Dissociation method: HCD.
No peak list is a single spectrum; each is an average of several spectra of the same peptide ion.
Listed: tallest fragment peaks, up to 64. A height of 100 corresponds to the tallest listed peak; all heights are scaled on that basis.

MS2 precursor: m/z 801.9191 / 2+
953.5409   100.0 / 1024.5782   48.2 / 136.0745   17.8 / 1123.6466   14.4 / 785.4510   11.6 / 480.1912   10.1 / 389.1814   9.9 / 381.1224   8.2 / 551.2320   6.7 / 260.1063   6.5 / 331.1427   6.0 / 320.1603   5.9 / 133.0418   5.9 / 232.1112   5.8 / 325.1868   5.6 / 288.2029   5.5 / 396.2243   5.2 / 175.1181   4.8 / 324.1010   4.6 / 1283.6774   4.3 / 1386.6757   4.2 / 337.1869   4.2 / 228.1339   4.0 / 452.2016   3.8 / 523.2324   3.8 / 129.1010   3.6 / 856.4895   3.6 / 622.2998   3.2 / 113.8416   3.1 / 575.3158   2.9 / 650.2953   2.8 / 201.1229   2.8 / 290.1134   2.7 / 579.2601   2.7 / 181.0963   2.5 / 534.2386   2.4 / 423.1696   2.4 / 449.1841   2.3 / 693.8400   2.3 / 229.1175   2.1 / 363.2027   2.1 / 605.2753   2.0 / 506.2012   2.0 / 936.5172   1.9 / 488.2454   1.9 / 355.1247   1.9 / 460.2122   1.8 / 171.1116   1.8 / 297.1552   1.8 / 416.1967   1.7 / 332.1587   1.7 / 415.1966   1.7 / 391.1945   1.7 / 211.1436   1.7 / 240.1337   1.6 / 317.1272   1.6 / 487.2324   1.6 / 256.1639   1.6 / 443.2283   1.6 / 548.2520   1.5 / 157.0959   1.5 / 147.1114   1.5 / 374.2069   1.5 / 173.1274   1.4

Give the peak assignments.
175.12 y1 +R, 288.20 y2 +I, 575.32 y5 +SAE, 785.45 y7 +PI, 856.49 y8 +A, 953.54 y9 +P, 1024.58 y10 +A, 1123.65 y11 +V, 1283.68 y12 +C(+57.02), 157.10 b2 +VG, 320.16 b3 +Y, 480.19 b4 +C(+57.02), 579.26 b5 +V, 650.30 b6 +A, 936.52 y9-NH3, 129.10 a2, 452.20 a4, 622.30 a6, 171.11 internal-VA, 173.13 internal-IS-CO, 201.12 internal-IS, 211.14 internal-PI, 232.11 internal-C(+57.02)V-CO, 240.13 internal-APA, 260.11 internal-C(+57.02)V, 324.10 internal-YC(+57.02), 331.14 internal-C(+57.02)VA, 337.19 internal-APAP, 381.12 internal-GYC(+57.02), 423.17 internal-YC(+57.02)V, 133.04 imm C(cam), 136.07 imm Y

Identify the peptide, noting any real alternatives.
VGYC(+57.02)VAPAPISAEIR (99%)

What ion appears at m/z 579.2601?
m/z 579.2601, ion b5, the first 5 residues (VGYCV), charge 1+.

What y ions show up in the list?
y1, y2, y5, y7, y8, y9, y10, y11 and y12.

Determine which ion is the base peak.
The ion observed at m/z 953.5409 is y9. It represents the last 9 residues (PAPISAEIR), charge 1+.